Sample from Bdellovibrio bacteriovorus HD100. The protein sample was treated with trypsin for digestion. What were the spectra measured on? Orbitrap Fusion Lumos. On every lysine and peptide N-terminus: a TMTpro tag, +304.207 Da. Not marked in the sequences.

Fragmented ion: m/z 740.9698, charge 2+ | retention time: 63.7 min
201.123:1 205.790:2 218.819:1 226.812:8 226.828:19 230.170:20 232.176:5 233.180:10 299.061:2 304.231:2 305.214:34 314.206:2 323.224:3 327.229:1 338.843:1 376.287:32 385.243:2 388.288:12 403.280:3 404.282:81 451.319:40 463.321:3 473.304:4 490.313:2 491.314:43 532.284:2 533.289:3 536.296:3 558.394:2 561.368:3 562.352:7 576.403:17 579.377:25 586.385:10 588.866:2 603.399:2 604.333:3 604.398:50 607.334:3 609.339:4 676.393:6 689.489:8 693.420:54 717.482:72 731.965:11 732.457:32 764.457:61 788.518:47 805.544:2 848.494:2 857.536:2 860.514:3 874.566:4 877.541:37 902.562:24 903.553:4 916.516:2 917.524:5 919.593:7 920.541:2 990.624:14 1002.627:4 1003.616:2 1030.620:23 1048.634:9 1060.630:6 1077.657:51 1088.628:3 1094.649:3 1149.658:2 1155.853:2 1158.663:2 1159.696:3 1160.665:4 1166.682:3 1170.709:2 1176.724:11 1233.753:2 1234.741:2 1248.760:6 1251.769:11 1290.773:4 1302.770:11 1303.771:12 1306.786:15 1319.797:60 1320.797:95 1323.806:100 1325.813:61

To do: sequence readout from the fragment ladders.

At charge 2+, a precursor m/z of 740.9698 gives a neutral mass of 1479.925 Da.

y series, read from the C-terminus, beginning at water plus a proton (19.018):
y1 451.319: +432.301 = K(+304.21)
y2 579.377: +128.058 = Q
y3 693.420: +114.043 = N
y4 764.457: +71.037 = A
y5 877.541: +113.084 = L/I
y6 990.624: +113.083 = L/I
y7 1077.657: +87.033 = S
MH+ exceeds the last y ion by 403.28, corresponding to V with the terminal +304.21

b ladder, read from the N-terminal end, beginning with a proton (1.007):
b1 404.282: +403.275 = V with the terminal +304.21
b2 491.314: +87.032 = S
b3 604.398: +113.084 = L/I
b4 717.482: +113.084 = L/I
b5 788.518: +71.036 = A
b6 902.562: +114.044 = N
b7 1030.620: +128.058 = Q
The last b ion falls 432.30 short of MH+ minus water, which corresponds to K(+304.21)

The peptide matched here is VSLLANQK; its mass is calculated as 1479.927 Da. The steps do not tell L from I, so the letters chosen there are not shown by the ladders.

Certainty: very strong, 99%
Peaks accounted for: y1 = 451.32, y2 = 579.38, y3 = 693.42, y4 = 764.46, y5 = 877.54, y6 = 990.62, y7 = 1077.66, b1 = 404.28, b2 = 491.31, b3 = 604.40, b4 = 717.48, b5 = 788.52, b6 = 902.56, b7 = 1030.62, y2-H2O = 561.37, y2-NH3 = 562.35, y3-NH3 = 676.39, y5-NH3 = 860.51, y7-NH3 = 1060.63, b2-H2O = 473.30, b3-H2O = 586.39, a1 = 376.29, a2 = 463.32, a3 = 576.40, a4 = 689.49, a6 = 874.57, a7 = 1002.63, prec-H2O 2+ = 731.97, prec-NH3 2+ = 732.46, internal SL = 201.12, internal SLL = 314.21, internal SLLA = 385.24, cleaved tag = 305.21